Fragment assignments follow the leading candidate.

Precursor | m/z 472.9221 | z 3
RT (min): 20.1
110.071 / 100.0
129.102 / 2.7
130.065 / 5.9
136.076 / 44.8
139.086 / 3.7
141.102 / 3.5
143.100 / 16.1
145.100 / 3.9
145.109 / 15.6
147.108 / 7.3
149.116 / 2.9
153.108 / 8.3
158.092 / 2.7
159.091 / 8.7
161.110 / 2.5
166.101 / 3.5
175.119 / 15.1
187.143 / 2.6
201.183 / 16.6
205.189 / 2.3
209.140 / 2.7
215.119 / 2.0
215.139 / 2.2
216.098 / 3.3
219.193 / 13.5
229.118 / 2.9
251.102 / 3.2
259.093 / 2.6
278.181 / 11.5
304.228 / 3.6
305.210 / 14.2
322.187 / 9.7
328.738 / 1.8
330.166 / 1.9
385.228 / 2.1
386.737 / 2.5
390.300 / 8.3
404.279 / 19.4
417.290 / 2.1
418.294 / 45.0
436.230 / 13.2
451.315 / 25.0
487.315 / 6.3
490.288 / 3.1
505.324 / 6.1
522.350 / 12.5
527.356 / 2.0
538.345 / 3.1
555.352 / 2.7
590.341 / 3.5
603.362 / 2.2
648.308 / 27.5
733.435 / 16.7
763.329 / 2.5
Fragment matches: y1 175.119, y2 322.187, y3 436.230, y5 648.308, y6 763.329, b1 418.294, b2 555.352, b2++ 278.181, b4++ 385.228, y1-NH3 158.092, a1 390.300, a2 527.356, H immonium 110.071, tag ion 305.210
What it could be:
- (itraq8)-LHVDPDNFR: high
Elemental formula: C56[13C]7H97N18[15N]O18
Calculated monoisotopic mass: 1415.7464 Da
Matched intensity: 47%
Backbone bonds with an ion: 7 of 8
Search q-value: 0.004
Source protein: Beta globin (Q8JH87)
Position in protein: 96-104
Neutral mass: 1415.744 Da

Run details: Digestion protease: trypsin. Spectrometer: Q Exactive.